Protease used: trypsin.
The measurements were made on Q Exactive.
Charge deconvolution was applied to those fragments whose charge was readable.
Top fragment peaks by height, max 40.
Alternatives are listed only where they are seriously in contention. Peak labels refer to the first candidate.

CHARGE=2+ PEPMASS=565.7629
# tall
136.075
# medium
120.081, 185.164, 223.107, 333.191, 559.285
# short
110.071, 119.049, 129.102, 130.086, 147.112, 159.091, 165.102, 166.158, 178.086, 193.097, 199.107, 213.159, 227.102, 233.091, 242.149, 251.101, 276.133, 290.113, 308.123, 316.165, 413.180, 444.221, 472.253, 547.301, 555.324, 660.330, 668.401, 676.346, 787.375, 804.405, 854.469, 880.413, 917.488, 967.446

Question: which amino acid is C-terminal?
Lysine (K).

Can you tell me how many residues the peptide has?
9 residues.

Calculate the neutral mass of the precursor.
Applying (m/z − 1.00728) × 2 yields 1129.511 Da.

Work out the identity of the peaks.
y1 +K 147.11 | y2 +W 333.19 | y4 +PE 559.29 | y5 +T 660.33 | y7 +GY 880.41 | y8 +S 967.45 | b2 +YS 251.10 | b3 +G 308.12 | y1-H2O 129.10 | y1-NH3 130.09 | y2-NH3 316.17 | y3-H2O 444.22 | b2-H2O 233.09 | b3-H2O 290.11 | a2 223.11 | internal TP 199.11 | internal PE 227.10 | internal PEW 413.18 | imm Y 136.08 | imm W 159.09

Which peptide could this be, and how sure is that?
YSGYTPEWK
Conf.: 0.99